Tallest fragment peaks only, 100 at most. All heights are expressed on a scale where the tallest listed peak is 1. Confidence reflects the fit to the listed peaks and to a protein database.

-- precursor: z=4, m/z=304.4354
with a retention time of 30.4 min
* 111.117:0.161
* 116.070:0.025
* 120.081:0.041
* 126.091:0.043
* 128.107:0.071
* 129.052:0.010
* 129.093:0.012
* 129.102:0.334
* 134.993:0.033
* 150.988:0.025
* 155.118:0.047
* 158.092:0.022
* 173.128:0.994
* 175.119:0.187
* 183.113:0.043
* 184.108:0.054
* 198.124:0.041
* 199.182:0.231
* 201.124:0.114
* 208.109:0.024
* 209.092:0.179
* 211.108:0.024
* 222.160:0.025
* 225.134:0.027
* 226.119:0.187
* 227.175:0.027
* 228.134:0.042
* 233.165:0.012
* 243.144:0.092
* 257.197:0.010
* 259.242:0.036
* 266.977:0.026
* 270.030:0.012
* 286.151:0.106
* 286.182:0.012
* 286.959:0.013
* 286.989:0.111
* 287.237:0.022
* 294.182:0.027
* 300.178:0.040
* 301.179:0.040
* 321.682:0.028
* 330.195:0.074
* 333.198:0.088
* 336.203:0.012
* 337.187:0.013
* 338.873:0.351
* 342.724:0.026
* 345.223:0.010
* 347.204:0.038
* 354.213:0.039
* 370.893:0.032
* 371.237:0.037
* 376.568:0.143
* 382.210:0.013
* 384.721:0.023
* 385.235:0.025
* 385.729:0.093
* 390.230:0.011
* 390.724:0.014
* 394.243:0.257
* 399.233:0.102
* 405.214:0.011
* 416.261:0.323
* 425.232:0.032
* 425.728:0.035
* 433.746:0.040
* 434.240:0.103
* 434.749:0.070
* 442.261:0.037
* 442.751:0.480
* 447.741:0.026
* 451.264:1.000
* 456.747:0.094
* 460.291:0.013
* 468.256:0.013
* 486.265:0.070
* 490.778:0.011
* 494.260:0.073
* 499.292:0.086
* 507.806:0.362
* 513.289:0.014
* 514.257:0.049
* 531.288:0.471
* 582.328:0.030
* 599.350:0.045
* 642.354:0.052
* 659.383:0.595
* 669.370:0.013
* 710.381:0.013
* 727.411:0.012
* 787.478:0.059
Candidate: SLINKKDLQR (prob. 0.99)
Modified residues: none | Molecular formula: C52H95N17O16 | Precursor mass error: -1.5 ppm | Matched intensity: 72% | Cleavages seen: 8 of 9 | Protein match: Inositol polyphosphate 5-phosphatase OCRL (OCRL, Q01968) | Residues: 437-446 | Observed mass: 1213.712 Da
Assigned peaks: 158.092 y1-NH3; 173.128 a2; 175.119 y1; 183.113 b2-H2O; 199.182 int(LI-CO); 201.124 b2; 227.175 int(LI); 228.134 int(IN); 243.144 int(NK); 257.197 int(KK); 286.151 y2-NH3; 300.178 p-NH3++++; 301.179 y7+++; 321.682 y5-NH3++; 330.195 y5++; 338.873 y8+++; 342.724 b6++; 371.237 int(NKK); 376.568 y9+++; 385.235 y6-H2O++; 385.729 y6-NH3++; 394.243 y6++; 399.233 y3-NH3; 416.261 y3; 442.261 y7-H2O++; 442.751 y7-NH3++; 451.264 y7++; 486.265 int(NKKD); 499.292 y8-NH3++; 507.806 y8++; 514.257 y4-NH3; 531.288 y4; 642.354 y5-NH3; 659.383 y5; 787.478 y6

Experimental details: The sample comes from Homo sapiens. The protein sample was treated with trypsin for digestion. The fragments were produced by HCD.